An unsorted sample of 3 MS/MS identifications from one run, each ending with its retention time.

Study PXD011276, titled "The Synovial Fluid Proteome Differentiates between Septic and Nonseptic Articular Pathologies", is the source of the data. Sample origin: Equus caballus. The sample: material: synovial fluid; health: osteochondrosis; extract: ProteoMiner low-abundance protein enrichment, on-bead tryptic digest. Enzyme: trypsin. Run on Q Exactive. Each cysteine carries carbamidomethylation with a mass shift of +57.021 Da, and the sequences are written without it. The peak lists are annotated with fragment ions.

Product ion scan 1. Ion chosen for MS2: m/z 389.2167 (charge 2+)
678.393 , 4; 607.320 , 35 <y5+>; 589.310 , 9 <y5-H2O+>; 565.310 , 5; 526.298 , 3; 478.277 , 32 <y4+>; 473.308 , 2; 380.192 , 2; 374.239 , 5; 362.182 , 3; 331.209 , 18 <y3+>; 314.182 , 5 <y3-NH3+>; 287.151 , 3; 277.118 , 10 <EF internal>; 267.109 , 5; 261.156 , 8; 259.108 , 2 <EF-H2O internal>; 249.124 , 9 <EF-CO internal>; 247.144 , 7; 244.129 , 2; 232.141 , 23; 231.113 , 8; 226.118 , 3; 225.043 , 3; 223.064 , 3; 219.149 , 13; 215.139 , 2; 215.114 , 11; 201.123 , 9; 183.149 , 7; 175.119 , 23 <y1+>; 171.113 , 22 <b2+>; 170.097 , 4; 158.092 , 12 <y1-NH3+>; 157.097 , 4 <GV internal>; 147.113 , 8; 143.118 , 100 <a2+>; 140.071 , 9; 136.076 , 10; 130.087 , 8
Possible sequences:
  LGEFGVR | 90%
tR = 33.2 min

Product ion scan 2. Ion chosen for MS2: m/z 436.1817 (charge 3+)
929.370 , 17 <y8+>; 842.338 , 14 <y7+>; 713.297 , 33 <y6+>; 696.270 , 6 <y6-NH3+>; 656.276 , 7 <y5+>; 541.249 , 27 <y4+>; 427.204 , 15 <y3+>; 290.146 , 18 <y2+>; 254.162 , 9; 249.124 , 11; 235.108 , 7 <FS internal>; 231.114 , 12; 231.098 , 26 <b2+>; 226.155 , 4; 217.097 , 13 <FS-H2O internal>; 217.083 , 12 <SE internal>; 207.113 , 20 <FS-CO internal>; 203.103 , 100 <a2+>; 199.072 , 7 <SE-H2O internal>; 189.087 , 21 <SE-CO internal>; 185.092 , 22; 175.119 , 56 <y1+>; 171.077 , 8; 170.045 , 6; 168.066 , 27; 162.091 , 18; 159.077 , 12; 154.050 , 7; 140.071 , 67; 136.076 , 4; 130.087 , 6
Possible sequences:
  TEFSEGDNHDR | 99%
tR = 15.8 min

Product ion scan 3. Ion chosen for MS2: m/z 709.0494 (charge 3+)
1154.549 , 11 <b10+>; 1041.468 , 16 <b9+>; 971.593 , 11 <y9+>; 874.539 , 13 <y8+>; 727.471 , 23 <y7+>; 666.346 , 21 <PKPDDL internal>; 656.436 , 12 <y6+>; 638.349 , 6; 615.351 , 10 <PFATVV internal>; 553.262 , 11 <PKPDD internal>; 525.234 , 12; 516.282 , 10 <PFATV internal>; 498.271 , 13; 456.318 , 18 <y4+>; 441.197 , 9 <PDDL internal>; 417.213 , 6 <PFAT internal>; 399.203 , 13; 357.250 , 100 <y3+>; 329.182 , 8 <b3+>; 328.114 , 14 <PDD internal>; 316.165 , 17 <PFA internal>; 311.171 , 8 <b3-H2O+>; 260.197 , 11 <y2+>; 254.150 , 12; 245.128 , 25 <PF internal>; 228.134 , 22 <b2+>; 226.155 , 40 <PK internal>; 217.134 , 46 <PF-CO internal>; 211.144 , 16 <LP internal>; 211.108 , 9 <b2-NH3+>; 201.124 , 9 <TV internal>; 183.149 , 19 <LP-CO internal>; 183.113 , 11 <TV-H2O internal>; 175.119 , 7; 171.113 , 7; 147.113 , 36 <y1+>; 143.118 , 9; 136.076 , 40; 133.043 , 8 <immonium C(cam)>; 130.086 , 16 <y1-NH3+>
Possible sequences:
  INTCPKPDDLPFATVVPLK | 99%
tR = 50.7 min